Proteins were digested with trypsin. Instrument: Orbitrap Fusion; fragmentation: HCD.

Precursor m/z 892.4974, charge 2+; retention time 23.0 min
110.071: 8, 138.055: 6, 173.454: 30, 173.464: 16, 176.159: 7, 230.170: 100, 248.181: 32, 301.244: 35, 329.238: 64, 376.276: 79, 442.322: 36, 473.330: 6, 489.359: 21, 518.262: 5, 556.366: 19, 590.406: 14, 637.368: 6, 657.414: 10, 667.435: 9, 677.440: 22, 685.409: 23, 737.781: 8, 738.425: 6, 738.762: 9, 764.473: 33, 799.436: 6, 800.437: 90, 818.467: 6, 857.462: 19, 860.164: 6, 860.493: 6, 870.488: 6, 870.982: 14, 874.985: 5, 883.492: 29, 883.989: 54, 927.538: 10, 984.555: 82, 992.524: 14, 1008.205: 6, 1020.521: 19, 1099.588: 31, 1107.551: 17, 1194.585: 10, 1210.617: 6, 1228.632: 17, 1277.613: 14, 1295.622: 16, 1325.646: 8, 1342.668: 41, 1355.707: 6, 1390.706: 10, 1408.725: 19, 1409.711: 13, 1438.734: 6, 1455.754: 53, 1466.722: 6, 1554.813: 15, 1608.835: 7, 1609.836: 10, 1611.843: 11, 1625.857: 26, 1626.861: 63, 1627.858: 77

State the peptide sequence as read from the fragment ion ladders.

Neutral mass 1782.980 Da (precursor m/z 892.4974, 2+).

The y ladder begins at 19.018 (water plus a proton) and is read from the C-terminus:
y1 376.276: +357.258 = K(+229.16)
y2 489.359: +113.083 = L/I
y3 590.406: +101.047 = T
y4 677.440: +87.034 = S
y5 764.473: +87.033 = S
y6 927.538: +163.065 = Y
y7 984.555: +57.017 = G
y8 1099.588: +115.033 = D
y9 1228.632: +129.044 = E
y10 1342.668: +114.036 = N
y11 1455.754: +113.086 = L/I
The whole peptide (MH+) lies 328.23 above the last y ion, matching V with the terminal +229.16

The b-ion series, read from the N-terminus, with a start of 1.007 (one proton):
b1 329.238: +328.231 = V with the terminal +229.16
b2 442.322: +113.084 = L/I
b3 556.366: +114.044 = N
b4 685.409: +129.043 = E
b5 800.437: +115.028 = D
b6 857.462: +57.025 = G
b7 1020.521: +163.059 = Y
b8 1107.551: +87.030 = S
b9 1194.585: +87.034 = S
b10 1295.622: +101.037 = T
b11 1408.725: +113.103 = L/I
Final b -> MH+ less water: 357.25 = K(+229.16)

The match is the peptide [+229.1629]-VLNEDGYSSTIK[+229.1629]. Its calculated mass is 1782.977 Da. Caveat: nothing in these steps tells L from I.

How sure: 0.99
Interpreted peaks: 376.28 is y1; 489.36 is y2; 590.41 is y3; 677.44 is y4; 764.47 is y5; 927.54 is y6; 984.56 is y7; 1099.59 is y8; 1228.63 is y9; 1342.67 is y10; 1455.75 is y11; 329.24 is b1; 442.32 is b2; 556.37 is b3; 685.41 is b4; 800.44 is b5; 857.46 is b6; 1020.52 is b7; 1107.55 is b8; 1194.59 is b9; 1295.62 is b10; 1408.73 is b11; 1210.62 is y9-H2O; 1325.65 is y10-NH3; 1438.73 is y11-NH3; 1277.61 is b10-H2O; 1390.71 is b11-H2O; 301.24 is a1; 657.41 is a4; 992.52 is a7; 883.49 is precursor-H2O(2+); 883.99 is precursor-NH3(2+); 230.17 is tag ion